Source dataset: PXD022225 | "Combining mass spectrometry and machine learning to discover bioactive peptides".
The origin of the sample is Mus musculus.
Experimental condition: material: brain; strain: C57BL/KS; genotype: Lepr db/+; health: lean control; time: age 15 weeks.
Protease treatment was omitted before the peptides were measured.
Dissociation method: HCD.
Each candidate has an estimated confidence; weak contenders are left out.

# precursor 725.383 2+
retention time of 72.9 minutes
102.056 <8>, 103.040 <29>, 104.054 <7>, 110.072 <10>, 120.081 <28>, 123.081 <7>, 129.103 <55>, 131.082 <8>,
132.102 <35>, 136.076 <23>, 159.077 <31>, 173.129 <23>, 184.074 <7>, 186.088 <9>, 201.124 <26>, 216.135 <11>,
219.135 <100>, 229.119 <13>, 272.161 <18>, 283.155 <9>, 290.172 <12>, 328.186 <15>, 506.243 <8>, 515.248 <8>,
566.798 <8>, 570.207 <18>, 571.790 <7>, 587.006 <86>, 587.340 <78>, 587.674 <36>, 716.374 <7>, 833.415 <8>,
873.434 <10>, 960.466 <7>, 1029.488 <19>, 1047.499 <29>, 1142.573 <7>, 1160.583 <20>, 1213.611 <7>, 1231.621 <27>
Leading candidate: SKGLGSDLDSSLASL
Est. probability: 99%
PTMs: none | Formula: C60H104N16O25 | Share of listed intensity explained: 40% | Cleavages seen: 7 of 14 | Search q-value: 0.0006 | Precursor neutral mass: 1448.751 Da | Stretches of unproven order: S1-K2, G3-D9
Fragment matches: [(132.10, "y1"), (219.14, "y2"), (290.17, "y3"), (216.14, "b2"), (873.43, "b9"), (960.47, "b10"), (1047.50, "b11"), (1160.58, "b12"), (1231.62, "b13"), (201.12, "y2-H2O"), (272.16, "y3-H2O"), (1029.49, "b11-H2O"), (515.25, "b11-H2O²⁺"), (1142.57, "b12-H2O"), (571.79, "b12-H2O²⁺"), (1213.61, "b13-H2O"), (716.37, "prec-H2O²⁺")]